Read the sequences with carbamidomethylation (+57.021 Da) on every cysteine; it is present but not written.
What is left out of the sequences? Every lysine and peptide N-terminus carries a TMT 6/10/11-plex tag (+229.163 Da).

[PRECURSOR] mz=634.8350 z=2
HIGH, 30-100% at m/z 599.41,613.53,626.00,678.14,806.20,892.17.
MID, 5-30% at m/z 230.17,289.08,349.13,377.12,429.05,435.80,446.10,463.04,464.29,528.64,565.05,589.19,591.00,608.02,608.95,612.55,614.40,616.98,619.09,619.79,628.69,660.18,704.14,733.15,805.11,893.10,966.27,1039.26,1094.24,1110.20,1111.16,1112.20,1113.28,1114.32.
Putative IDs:
- FSTIQCQR (99%)
Modified residues: only the fixed ones; Formula: C51[13C]4H90N15[15N]O16S; Monoisotopic mass: 1267.6546 Da; Precursor mass error: +0.7 ppm; Matched intensity: 43%; Protein: Myosin phosphatase Rho-interacting protein (Mprip, Q5SWZ5); Organism: Mus musculus; Residues the ladder does not order: none
Assignments:
349.13 → a1
377.12 → b1
446.10 → b2-H2O
463.04 → y3
565.05 → b3
591.00 → y4
626.00 → parent-H2O 2+
660.18 → b4-H2O
678.14 → b4
704.14 → y5
805.11 → y6
806.20 → b5
892.17 → y7
893.10 → y7 isotope
966.27 → b6
1094.24 → b7

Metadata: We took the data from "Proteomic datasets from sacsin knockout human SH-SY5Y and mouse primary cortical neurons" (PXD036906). The sample was sourced from Mus musculus. Protein cleavage by trypsin. For these spectra the fragmentation method was CID. Low-resolution MS/MS; allow 0.5 m/z on fragment masses.